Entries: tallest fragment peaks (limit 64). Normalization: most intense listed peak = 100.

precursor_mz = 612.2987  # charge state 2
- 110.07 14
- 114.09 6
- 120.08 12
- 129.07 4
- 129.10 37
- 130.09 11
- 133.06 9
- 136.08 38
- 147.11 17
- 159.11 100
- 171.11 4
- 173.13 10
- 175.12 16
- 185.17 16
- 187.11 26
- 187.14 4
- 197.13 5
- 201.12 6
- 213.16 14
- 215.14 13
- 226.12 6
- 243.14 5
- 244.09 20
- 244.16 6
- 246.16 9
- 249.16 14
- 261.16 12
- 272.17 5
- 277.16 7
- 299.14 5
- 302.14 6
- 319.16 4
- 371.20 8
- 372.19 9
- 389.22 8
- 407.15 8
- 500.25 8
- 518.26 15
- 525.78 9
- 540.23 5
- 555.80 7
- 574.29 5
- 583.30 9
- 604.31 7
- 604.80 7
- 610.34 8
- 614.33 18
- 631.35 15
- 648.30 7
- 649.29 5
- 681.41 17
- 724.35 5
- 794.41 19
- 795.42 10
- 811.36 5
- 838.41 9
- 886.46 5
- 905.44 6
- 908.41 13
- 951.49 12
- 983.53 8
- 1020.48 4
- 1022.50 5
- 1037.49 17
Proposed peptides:
1. SVDQYLEQNK | 99%
Modified residues: none; Elemental formula: C52H82N14O20; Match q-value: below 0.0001; Observed mass: 1222.583 Da; Stretches of unproven order: S1-V2
Assignments:
- 110.07 14 (n/a)
- 114.09 6 (n/a)
- 120.08 12 (n/a)
- 129.07 4 (n/a)
- 129.10 37 (y1-H2O)
- 130.09 11 (y1-NH3)
- 133.06 9 (n/a)
- 136.08 38 (Y immonium)
- 147.11 17 (y1)
- 159.11 100 (a2)
- 171.11 4 (n/a)
- 173.13 10 (n/a)
- 175.12 16 (n/a)
- 185.17 16 (n/a)
- 187.11 26 (b2)
- 187.14 4 (n/a)
- 197.13 5 (n/a)
- 201.12 6 (n/a)
- 213.16 14 (n/a)
- 215.14 13 (int(LE-CO))
- 226.12 6 (n/a)
- 243.14 5 (int(LE))
- 244.09 20 (int(DQ))
- 244.16 6 (n/a)
- 246.16 9 (n/a)
- 249.16 14 (int(YL-CO))
- 261.16 12 (y2)
- 272.17 5 (n/a)
- 277.16 7 (int(YL))
- 299.14 5 (n/a)
- 302.14 6 (b3)
- 319.16 4 (n/a)
- 371.20 8 (y3-H2O)
- 372.19 9 (y3-NH3)
- 389.22 8 (y3)
- 407.15 8 (int(DQY))
- 500.25 8 (y4-H2O)
- 518.26 15 (y4)
- 525.78 9 (n/a)
- 540.23 5 (n/a)
- 555.80 7 (n/a)
- 574.29 5 (n/a)
- 583.30 9 (n/a)
- 604.31 7 (n/a)
- 604.80 7 (n/a)
- 610.34 8 (n/a)
- 614.33 18 (n/a)
- 631.35 15 (y5)
- 648.30 7 (n/a)
- 649.29 5 (n/a)
- 681.41 17 (n/a)
- 724.35 5 (n/a)
- 794.41 19 (y6)
- 795.42 10 (n/a)
- 811.36 5 (n/a)
- 838.41 9 (n/a)
- 886.46 5 (n/a)
- 905.44 6 (y7-NH3)
- 908.41 13 (n/a)
- 951.49 12 (n/a)
- 983.53 8 (n/a)
- 1020.48 4 (y8-NH3)
- 1022.50 5 (n/a)
- 1037.49 17 (y8)

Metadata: Protease for the digest: trypsin. How were the ions fragmented? By HCD.